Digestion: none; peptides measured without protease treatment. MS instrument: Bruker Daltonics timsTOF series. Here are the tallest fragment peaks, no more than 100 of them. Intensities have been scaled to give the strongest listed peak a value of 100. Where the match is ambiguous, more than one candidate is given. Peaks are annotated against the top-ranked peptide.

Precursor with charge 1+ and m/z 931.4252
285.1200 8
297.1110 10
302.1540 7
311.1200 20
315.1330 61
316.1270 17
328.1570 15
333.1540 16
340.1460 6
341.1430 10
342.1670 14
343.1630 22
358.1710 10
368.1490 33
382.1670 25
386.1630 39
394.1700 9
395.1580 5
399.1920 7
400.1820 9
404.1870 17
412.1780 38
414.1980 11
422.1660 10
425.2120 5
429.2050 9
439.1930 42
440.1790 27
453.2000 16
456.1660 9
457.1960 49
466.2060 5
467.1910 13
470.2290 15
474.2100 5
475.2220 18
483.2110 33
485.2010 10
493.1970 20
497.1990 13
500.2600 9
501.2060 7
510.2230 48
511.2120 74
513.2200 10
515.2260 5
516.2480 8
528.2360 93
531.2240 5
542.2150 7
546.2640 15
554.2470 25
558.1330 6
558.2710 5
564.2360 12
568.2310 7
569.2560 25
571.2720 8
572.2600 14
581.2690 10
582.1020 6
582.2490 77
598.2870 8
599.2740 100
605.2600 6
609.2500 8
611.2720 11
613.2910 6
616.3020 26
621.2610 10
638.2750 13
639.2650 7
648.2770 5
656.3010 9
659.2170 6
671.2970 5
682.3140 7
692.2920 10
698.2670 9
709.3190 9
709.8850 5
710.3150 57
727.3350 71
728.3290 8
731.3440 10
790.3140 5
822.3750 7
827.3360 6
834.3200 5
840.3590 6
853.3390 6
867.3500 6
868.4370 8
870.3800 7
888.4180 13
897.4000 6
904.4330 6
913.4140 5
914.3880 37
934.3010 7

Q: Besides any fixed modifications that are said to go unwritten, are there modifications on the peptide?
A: No, none.

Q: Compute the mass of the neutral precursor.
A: By the relation M = (m/z − 1.00728) × 1, M is 930.418 Da.

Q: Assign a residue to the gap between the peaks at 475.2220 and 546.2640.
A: A gap of 71.0420 fits alanine (A), residue mass 71.0371.

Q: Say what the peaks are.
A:
| m/z | ion |
|---|---|
| 315.1330 | b3 |
| 328.1570 | int ANAA |
| 333.1540 | y2 |
| 358.1710 | a4 |
| 368.1490 | b4-H2O |
| 386.1630 | b4 |
| 404.1870 | y3 |
| 429.2050 | a5 |
| 439.1930 | b5-H2O |
| 440.1790 | b5-NH3 |
| 457.1960 | b5 |
| 475.2220 | y4 |
| 510.2230 | b6-H2O |
| 511.2120 | b6-NH3 |
| 528.2360 | b6 |
| 546.2640 | y5 |
| 571.2720 | a7 |
| 581.2690 | b7-H2O |
| 582.2490 | b7-NH3 |
| 599.2740 | b7 |
| 709.3190 | b8-H2O |
| 710.3150 | b8-NH3 |
| 727.3350 | b8 |
| 728.3290 | b8 iso1 |
| 731.3440 | y7 |
| 913.4140 | prec-H2O |
| 914.3880 | prec-NH3 |

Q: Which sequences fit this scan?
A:
* EANAAAAQW	99%

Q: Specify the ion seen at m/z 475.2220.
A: The annotation at m/z 475.2220 is y4, which stands for the last 4 residues (AAQW), charge 1+.

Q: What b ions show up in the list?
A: b3, b4, b5, b6, b7 and b8.

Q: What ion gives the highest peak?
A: The ion at m/z 599.2740 is b7, corresponding to the first 7 residues (EANAAAA), charge 1+.

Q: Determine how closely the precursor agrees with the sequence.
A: The error is -1.7 ppm, given a calculated m/z of 931.4268.